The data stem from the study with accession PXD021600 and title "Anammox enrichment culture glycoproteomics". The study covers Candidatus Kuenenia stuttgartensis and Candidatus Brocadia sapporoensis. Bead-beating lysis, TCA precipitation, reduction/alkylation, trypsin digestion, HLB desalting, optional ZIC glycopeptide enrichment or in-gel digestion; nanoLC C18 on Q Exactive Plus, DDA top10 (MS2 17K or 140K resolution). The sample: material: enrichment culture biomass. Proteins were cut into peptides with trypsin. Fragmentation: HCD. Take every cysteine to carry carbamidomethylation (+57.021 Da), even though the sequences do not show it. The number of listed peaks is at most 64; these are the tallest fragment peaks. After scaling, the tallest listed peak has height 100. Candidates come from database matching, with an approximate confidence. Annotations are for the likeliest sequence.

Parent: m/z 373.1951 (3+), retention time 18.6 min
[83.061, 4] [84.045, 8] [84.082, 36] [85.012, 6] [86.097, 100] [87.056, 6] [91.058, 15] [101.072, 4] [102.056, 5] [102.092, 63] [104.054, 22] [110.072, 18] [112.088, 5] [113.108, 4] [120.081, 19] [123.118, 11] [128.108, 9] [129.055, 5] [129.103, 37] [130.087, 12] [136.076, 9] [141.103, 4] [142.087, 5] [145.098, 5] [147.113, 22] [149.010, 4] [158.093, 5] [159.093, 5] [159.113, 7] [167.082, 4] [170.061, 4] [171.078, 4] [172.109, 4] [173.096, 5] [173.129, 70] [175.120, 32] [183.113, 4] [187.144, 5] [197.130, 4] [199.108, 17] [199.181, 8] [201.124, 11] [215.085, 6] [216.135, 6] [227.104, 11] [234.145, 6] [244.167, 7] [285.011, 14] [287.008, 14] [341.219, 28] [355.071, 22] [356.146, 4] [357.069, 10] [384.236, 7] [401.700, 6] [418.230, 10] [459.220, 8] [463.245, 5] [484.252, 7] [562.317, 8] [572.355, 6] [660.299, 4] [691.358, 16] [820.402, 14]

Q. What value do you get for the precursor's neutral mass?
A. Using (m/z − 1.00728) × 3, the mass is 1116.563 Da.

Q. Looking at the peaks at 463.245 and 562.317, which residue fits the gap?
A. Observed 99.072, residue mass 99.068, matched to valine (V).

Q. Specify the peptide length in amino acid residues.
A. The peptide is 9 residues long.

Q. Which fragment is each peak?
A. 86.097: imm L/I | 173.129: a2 | 84.082: imm K-NH3 | 175.120: y1 | 691.358: y5 | 820.402: y6 | 201.124: b2 | 562.317: y4 | 84.045: imm E-H2O | 401.700: y6-H2O++ | 463.245: y3 | 158.093: y1-NH3 | 112.088: imm R-NH3 | 102.056: imm E | 183.113: b2-H2O | 356.146: internal PEE

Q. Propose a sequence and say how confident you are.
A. SIPEEVCKR
P(correct): 0.99

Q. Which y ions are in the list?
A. y1, y3, y4, y5 and y6.